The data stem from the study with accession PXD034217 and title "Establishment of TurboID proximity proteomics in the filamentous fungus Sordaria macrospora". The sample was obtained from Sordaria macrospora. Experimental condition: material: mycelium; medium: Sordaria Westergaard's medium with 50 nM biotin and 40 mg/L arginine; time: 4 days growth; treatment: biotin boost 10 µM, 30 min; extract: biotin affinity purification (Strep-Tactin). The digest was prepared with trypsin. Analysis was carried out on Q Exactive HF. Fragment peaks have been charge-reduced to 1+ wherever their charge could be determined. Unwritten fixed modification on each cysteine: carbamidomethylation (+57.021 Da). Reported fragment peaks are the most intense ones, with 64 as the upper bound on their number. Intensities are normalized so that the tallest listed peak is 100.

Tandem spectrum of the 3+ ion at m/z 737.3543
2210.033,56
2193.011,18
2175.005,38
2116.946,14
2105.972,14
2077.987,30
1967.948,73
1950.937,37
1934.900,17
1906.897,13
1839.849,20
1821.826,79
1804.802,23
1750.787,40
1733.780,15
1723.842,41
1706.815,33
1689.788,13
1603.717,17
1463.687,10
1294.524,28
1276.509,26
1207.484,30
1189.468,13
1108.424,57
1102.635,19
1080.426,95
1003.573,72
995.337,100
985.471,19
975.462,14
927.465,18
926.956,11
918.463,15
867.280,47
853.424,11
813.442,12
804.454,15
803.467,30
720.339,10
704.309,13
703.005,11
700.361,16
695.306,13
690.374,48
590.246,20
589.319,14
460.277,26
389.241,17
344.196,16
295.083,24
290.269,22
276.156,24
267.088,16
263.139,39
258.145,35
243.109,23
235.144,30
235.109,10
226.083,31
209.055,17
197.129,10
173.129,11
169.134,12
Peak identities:
mz,ion
276.156,y2 +EK
389.241,y3 +L
460.277,y4 +A
589.319,y5 +E
690.374,y6 +T
1003.573,y9 +SIL
1102.635,y10 +V
926.956,y16++
1967.948,y17 +D
243.109,b2 +NQ
867.280,b7
995.337,b8 +Q
1108.424,b9 +L
1207.484,b10 +V
1294.524,b11 +S
1750.787,b15
1821.826,b16 +A
1934.900,b17 +L
258.145,y2-H2O
918.463,y16-NH3++
1950.937,y17-NH3
975.462,y17-H2O++
2077.987,y18-H2O
226.083,b2-NH3
1189.468,b10-H2O
1276.509,b11-H2O
1603.717,b14-H2O
1733.780,b15-NH3
1804.802,b16-NH3
1080.426,a9
1906.897,a17
927.465,y16++ isotope
Ranking:
1. NQDENIDQLVSILTEALEK and a calcium ion in place of two protons (+37.947 Da), position not fixed by the fragments | good
Neutral mass: 2209.041 Da